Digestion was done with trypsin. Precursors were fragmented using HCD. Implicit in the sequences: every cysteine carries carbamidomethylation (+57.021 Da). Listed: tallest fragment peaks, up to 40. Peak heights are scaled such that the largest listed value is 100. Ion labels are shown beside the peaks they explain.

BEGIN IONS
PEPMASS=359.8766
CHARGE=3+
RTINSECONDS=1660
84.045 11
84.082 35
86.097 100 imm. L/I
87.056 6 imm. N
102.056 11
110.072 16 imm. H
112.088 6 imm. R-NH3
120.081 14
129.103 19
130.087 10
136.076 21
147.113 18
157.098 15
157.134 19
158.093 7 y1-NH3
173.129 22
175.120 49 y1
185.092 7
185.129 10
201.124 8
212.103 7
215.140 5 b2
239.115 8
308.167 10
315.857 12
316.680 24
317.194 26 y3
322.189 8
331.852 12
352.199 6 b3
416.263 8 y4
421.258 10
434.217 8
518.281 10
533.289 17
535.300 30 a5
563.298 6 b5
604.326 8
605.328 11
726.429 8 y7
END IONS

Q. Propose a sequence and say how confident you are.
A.
1. LTHPNVVAAR | very high, 99%

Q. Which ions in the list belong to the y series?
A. y1, y3, y4 and y7.

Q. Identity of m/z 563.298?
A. The peak at m/z 563.298 is the ion b5, which here means the first 5 residues (LTHPN), charge 1+.

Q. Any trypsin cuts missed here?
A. None present.